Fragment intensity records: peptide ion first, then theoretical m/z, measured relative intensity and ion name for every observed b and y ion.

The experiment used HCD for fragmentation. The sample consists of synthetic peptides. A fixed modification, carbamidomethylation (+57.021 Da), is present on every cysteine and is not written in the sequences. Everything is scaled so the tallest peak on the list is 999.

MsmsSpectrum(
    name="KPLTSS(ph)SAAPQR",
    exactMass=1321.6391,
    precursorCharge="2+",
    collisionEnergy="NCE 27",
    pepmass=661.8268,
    peakList=[(175.119, 170, "y1"), (226.155, 999, "b2"), (303.178, 40, "y2"), (339.239, 220, "b3"), (400.230, 869, "y3"), (440.287, 160, "b4"), (471.267, 280, "y4"), (492.711, 40, "y9²⁺"), (527.319, 80, "b5"), (542.305, 110, "y5"), (597.779, 829, "y11²⁺"), (629.337, 410, "y6"), (796.335, 100, "y7"), (852.386, 80, "b8"), (883.367, 100, "y8"), (923.423, 480, "b9"), (984.415, 310, "y9"), (1097.499, 829, "y10"), (1148.535, 50, "b11"), (1194.551, 270, "y11")]
)

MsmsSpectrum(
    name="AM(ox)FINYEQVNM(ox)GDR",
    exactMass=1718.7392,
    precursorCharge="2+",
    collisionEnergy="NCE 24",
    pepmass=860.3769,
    peakList=[(175.119, 100, "y1"), (219.080, 849, "b2"), (290.146, 30, "y2"), (347.167, 190, "y3"), (366.148, 999, "b3"), (479.232, 370, "b4"), (494.203, 120, "y4"), (593.275, 160, "b5"), (608.246, 659, "y5"), (621.264, 50, "y10²⁺"), (677.806, 30, "y11²⁺"), (707.314, 310, "y6"), (751.341, 180, "y12²⁺"), (756.339, 200, "b6"), (824.858, 30, "y13²⁺"), (835.373, 430, "y7"), (885.381, 80, "b7"), (964.415, 639, "y8"), (1013.440, 60, "b8"), (1112.508, 100, "b9"), (1127.479, 460, "y9"), (1226.551, 20, "b10"), (1241.521, 999, "y10"), (1354.606, 250, "y11"), (1373.586, 30, "b11"), (1501.674, 270, "y12"), (1545.635, 10, "b13")]
)

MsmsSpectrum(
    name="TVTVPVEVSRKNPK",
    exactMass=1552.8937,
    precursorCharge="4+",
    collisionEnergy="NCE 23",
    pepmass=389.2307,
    peakList=[(147.113, 30, "y1"), (201.123, 180, "b2"), (244.166, 40, "y2"), (302.171, 60, "b3"), (365.222, 50, "y6²⁺"), (385.228, 549, "y10³⁺"), (401.239, 160, "b4"), (414.756, 210, "y7²⁺"), (418.251, 20, "y11³⁺"), (479.277, 999, "y8²⁺"), (498.292, 110, "b5"), (528.812, 230, "y9²⁺"), (577.338, 689, "y10²⁺"), (626.872, 20, "y11²⁺")]
)

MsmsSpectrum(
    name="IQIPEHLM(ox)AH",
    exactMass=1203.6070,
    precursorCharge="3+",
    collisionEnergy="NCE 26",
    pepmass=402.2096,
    peakList=[(156.077, 170, "y1"), (242.150, 360, "b2"), (312.650, 60, "y5²⁺"), (355.234, 20, "b3"), (374.149, 40, "y3"), (377.171, 30, "y6²⁺"), (425.697, 999, "y7²⁺"), (482.239, 480, "y8²⁺"), (487.233, 70, "y4"), (546.269, 60, "y9²⁺"), (624.292, 100, "y5"), (753.335, 40, "y6"), (850.388, 240, "y7")]
)

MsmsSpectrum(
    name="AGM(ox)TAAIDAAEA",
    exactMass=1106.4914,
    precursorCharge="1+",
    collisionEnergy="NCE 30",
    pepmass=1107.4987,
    peakList=[(276.101, 148, "b3"), (377.149, 296, "b4"), (448.186, 641, "b5"), (519.223, 999, "b6"), (632.307, 358, "b7"), (747.334, 197, "b8"), (818.371, 185, "b9"), (889.408, 160, "b10")]
)

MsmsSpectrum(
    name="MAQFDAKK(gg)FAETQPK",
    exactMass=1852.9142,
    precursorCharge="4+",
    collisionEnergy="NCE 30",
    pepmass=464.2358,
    peakList=[(147.113, 140, "y1"), (203.085, 220, "b2"), (237.140, 20, "y4²⁺"), (244.166, 999, "y2"), (331.143, 140, "b3"), (372.224, 50, "y3"), (410.714, 30, "y7²⁺"), (421.235, 50, "y10³⁺"), (473.272, 450, "y4"), (478.212, 30, "b4"), (508.600, 40, "y12³⁺"), (531.783, 60, "y8²⁺"), (551.286, 40, "y13³⁺"), (574.965, 20, "y14³⁺"), (593.239, 30, "b5"), (595.830, 110, "y9²⁺"), (602.314, 559, "y5"), (631.349, 340, "y10²⁺"), (673.352, 430, "y6"), (688.862, 290, "y11²⁺"), (762.396, 839, "y12²⁺"), (820.420, 250, "y7"), (826.426, 20, "y13²⁺"), (1062.558, 110, "y8")]
)

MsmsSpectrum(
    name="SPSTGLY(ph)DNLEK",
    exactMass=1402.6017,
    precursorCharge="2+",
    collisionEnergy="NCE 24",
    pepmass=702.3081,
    peakList=[(147.113, 170, "y1"), (185.092, 370, "b2"), (272.124, 170, "b3"), (276.155, 130, "y2"), (373.172, 230, "b4"), (389.239, 20, "y3"), (430.193, 100, "b5"), (503.282, 140, "y4"), (516.226, 140, "y8²⁺"), (543.277, 160, "b6"), (566.750, 190, "y9²⁺"), (610.266, 420, "y10²⁺"), (618.309, 120, "y5"), (658.792, 719, "y11²⁺"), (786.307, 30, "b7"), (861.339, 440, "y6"), (901.334, 80, "b8"), (974.423, 250, "y7"), (1031.444, 999, "y8"), (1128.461, 80, "b10"), (1132.492, 410, "y9"), (1219.524, 509, "y10"), (1257.504, 40, "b11")]
)